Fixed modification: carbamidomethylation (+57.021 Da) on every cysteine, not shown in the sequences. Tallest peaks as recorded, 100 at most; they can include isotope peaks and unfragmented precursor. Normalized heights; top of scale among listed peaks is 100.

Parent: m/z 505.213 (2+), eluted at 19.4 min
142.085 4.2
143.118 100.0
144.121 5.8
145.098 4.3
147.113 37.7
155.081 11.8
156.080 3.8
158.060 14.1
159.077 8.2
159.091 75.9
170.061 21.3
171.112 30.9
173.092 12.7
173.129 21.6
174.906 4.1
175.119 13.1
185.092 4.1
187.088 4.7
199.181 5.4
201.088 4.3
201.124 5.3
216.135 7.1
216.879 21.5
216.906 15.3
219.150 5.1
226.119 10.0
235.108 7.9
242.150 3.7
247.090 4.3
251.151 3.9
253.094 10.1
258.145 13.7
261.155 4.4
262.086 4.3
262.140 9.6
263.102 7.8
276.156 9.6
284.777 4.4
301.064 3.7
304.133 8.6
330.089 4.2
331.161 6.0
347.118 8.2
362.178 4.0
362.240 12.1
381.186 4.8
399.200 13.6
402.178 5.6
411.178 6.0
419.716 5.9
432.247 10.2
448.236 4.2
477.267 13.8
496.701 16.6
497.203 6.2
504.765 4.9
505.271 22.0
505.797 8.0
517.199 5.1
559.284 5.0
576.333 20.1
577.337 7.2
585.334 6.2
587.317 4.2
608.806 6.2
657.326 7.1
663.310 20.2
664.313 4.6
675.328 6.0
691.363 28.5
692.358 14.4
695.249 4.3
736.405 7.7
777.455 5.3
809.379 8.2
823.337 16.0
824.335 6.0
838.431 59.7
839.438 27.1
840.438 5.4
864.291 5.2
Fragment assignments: imm W (159.091), y(1) (147.113), y(5) (663.310), precursor-NH3++ (496.701), y(6) (823.337), y(3) (399.200), y(2) (262.140), b(2) (347.118), precursor-NH3++ M+1 (497.203), y(6) M+1 (824.335), internal-TYH (402.178), y(3)-H2O (381.186), y(5) M+1 (664.313)
Best candidate: WCTYHDK (fairly confident, 95%)
Chemical formula: C45H60N12O13S; Monoisotopic mass: 1008.4124 Da; Intensity explained: 23%; Bond coverage: 5 of 6; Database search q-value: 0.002; Stretches of unproven order: T3-Y4

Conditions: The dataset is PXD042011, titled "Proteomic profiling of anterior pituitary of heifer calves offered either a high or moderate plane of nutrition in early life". The sample under study is from Bos taurus. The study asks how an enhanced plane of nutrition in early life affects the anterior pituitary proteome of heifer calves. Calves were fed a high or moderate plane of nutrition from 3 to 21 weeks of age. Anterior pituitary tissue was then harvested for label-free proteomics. Sample conditions: material: anterior pituitary; time: 21 weeks of age. The protease used was trypsin. MS2 spectra: HCD, acquired on Q Exactive HF.